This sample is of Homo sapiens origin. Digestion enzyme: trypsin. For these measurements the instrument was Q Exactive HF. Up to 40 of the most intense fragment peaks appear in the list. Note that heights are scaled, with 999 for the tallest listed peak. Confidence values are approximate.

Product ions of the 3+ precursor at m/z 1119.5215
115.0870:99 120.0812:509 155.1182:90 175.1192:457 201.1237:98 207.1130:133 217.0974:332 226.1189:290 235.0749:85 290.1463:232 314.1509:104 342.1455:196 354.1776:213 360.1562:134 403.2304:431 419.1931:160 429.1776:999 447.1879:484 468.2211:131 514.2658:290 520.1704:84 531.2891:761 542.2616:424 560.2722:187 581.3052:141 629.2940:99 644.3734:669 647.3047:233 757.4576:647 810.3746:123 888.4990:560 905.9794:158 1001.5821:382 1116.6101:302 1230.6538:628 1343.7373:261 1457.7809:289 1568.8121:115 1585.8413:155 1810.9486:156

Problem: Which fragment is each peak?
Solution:
120.0812 → immonium F
175.1192 → y1+
201.1237 → internal SI
226.1189 → internal PQ
235.0749 → internal SM(+15.99)
290.1463 → y2+
342.1455 → b3-H2O+
354.1776 → internal PQQ
360.1562 → b3+
403.2304 → y3+
419.1931 → a4+
429.1776 → b4-H2O+
447.1879 → b4+
468.2211 → internal PQQN
514.2658 → y4-NH3+
531.2891 → y4+
542.2616 → b5-H2O+
560.2722 → b5+
581.3052 → internal PQQNL
629.2940 → b6-H2O+
644.3734 → y5+
647.3047 → b6+
757.4576 → y6+
888.4990 → y7+
905.9794 → y15++
1001.5821 → y8+
1116.6101 → y9+
1230.6538 → y10+
1343.7373 → y11+
1457.7809 → y12+
1568.8121 → y13-NH3+
1585.8413 → y13+
1810.9486 → y15+

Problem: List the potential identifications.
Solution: (-17.03)-QTFSISSM(+15.99)SENGYDPQQNLNDLMLLQLDR [99%]

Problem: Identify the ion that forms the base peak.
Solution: The peak at m/z 429.1776 is assigned to b4-H2O+, which represents the first 4 residues (QTFS), charge 1+ after loss of water.

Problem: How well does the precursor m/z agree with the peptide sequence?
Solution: The calculated m/z comes out at 1119.5185, for an error of +2.7 ppm.

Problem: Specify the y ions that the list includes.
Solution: y1, y2, y3, y4, y5, y6, y7, y8, y9, y10, y11, y12, y13 and y15.